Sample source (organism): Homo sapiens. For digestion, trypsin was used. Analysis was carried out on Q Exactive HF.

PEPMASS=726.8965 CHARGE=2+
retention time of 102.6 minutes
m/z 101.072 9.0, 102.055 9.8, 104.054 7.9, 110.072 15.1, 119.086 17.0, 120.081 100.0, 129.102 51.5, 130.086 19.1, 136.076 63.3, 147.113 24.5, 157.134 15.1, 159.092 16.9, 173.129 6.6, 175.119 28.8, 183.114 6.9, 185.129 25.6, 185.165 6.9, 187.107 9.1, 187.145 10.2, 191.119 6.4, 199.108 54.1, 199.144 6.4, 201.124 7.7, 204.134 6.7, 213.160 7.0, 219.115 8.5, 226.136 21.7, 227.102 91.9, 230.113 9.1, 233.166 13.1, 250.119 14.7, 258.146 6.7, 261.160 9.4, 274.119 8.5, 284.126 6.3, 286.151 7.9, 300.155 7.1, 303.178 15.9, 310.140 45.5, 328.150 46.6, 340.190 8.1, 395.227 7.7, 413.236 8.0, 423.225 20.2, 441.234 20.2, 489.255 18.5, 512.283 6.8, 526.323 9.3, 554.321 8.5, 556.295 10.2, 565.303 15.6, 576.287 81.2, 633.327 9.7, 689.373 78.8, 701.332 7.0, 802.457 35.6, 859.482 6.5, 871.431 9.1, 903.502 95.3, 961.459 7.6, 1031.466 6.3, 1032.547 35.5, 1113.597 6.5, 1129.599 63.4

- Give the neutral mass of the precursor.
  1451.778 Da, where the mass equals 2 times (m/z − 1.00728).

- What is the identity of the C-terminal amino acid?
  Arginine (R)

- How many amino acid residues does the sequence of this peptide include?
  12 residues long.

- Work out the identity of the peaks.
  175.119 is y1 +R, 303.178 is y2 +Q, 489.255 is y3 +W, 576.287 is y4 +S, 689.373 is y5 +L, 802.457 is y6 +L, 903.502 is y7 +T, 1032.547 is y8 +E, 1129.599 is y9 +P, 565.303 is y9 2+, 286.151 is y2-NH3, 556.295 is y9-H2O 2+, 633.327 is b6-H2O, 183.114 is a2, 310.140 is int. PET-H2O, 328.150 is int. PET, 441.234 is int. IPET, 554.321 is int. PETLL, 101.072 is immonium Q, 102.055 is immonium E, 159.092 is immonium W

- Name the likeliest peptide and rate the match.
  1) [Gln->pyro-Glu]-QVIPETLLSWQR, 0.99